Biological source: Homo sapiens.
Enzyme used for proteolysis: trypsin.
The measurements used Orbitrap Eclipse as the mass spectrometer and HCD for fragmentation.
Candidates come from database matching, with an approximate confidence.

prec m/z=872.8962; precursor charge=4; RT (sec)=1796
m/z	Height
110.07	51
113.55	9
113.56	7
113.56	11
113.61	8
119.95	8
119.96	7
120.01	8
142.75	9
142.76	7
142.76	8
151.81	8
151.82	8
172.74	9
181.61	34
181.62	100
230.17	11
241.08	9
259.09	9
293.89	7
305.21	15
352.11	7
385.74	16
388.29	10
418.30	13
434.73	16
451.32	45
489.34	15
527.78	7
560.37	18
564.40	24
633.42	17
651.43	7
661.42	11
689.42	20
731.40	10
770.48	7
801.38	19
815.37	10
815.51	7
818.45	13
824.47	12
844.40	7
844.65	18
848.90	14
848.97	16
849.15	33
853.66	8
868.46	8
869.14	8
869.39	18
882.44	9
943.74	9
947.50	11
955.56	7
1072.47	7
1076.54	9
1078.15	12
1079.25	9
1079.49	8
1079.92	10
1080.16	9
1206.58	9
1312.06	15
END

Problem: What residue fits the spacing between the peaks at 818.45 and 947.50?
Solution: The difference is 129.05, which corresponds to glutamate (E), residue mass 129.04.

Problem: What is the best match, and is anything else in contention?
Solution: [+304.2071]-IAAEEEEENDGHYQEEEEGGAHS[+79.9663]LK[+304.2071]
How sure: confident, 99%
Could also be: -

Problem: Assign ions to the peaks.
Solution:
110.07  Imm-H
305.21  intact tag
385.74  y4-H3PO4++
418.30  b1
434.73  y4++
451.32  y1
489.34  b2
560.37  b3
564.40  y2
633.42  y3-H3PO4
661.42  a4
689.42  b4
731.40  y3
770.48  y4-H3PO4
818.45  b5
868.46  y4
947.50  b6
955.56  y7-H3PO4
1076.54  b7

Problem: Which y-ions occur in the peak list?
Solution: y1, y2, y3 and y4.